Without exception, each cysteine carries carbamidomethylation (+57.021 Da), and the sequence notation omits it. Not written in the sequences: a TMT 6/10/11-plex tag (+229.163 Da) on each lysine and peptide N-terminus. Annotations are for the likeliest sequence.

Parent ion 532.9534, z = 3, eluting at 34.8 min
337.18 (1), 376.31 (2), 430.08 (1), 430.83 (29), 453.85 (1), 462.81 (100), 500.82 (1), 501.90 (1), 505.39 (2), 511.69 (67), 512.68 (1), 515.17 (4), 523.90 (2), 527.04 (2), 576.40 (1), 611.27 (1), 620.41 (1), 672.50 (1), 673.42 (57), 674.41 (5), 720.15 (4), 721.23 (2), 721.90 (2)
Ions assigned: 376.31 [y1]; 505.39 [y2]; 673.42 [y4]; 462.81 [b5^2]; 511.69 [b6^2]; 527.04 [prec-18^3]; 674.41 [y4 iso1]
Candidates: {"REM[Oxidation]FDPAEK": "firm"}
PTMs: oxidation on M3 | Chemical formula: C64[13C]8H115N15[15N]2O21S | Calculated monoisotopic mass: 1595.8383 Da | Precursor mass error: +0.0 ppm | Explained intensity: 81% | Bonds covered: 4 of 8 | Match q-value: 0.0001 | Taxon: Homo sapiens | Measured neutral mass: 1595.838 Da | Order not shown by the fragments: R1-D5

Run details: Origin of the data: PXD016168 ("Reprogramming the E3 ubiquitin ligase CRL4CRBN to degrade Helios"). Taxonomy: Homo sapiens. Conditions of this sample: run type: fraction series; strain: Jurkat; material: cells; health: T-cell acute lymphoblastic leukemia cell line; time: 4 hours; tmt channels: vehicle (DMSO) x3, ALV1 1 µM, ALV2 1 µM; fraction: 14. Digestion: trypsin. Fragmentation: CID; instrument: Orbitrap Fusion Lumos. Fragment tolerance: 0.5 m/z.